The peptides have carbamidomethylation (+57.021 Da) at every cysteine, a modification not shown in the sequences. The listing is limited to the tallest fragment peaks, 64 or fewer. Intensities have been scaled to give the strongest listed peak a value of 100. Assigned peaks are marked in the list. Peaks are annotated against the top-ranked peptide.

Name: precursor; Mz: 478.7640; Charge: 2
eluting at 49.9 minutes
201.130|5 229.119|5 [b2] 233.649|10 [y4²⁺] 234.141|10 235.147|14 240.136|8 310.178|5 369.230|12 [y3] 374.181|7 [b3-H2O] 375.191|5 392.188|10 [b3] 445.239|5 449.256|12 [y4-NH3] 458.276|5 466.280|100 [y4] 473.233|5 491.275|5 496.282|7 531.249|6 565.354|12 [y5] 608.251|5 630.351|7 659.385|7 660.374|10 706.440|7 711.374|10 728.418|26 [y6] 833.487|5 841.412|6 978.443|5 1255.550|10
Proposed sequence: EVYVPPPR (secure)
Elemental formula: C45H69N11O12; Calculated monoisotopic mass: 955.5127 Da; Share of listed intensity explained: 56%; Backbone bonds with an ion: 4 of 7; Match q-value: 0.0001; Residues the ladder does not order: E1-V2, P6-R8

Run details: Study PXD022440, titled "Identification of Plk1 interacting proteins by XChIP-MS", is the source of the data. Derived from Xenopus laevis. Sample conditions: material: chromatin immunoprecipitate from sperm nuclei replicated in egg extract; extract: formaldehyde cross-linked chromatin immunoprecipitation, in-gel tryptic digest. Proteins were subjected to digestion with trypsin. Instrument = TripleTOF 4600.